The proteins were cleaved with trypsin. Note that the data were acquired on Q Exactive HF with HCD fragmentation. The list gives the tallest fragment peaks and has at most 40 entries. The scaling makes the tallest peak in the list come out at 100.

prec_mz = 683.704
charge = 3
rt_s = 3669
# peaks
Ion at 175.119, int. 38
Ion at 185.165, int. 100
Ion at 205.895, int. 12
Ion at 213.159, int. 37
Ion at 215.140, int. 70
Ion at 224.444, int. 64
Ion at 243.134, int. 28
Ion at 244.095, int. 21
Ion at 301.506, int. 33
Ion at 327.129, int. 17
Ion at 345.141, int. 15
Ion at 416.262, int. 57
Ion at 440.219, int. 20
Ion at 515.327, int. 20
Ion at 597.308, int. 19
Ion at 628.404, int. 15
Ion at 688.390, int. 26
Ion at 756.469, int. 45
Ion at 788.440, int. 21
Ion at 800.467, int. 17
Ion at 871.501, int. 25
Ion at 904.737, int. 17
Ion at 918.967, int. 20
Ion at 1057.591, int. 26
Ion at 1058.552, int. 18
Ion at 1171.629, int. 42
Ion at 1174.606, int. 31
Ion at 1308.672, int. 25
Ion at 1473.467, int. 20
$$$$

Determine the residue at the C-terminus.
Arginine, i.e. R.

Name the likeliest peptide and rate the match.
{"VIDQTLAHNWDQLVGLAR": 0.99}

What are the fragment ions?
a2: 185.165
internal TL: 215.140
y4: 416.262
y7: 756.469
y10: 1171.629
y1: 175.119
b2: 213.159
y9: 1057.591
y8: 871.501
y11: 1308.672
y16^2: 918.967
y5: 515.327
internal DQT-H2O: 327.129
y6: 628.404
internal DQT: 345.141

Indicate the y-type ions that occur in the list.
y1, y4, y5, y6, y7, y8, y9, y10, y11 and y16.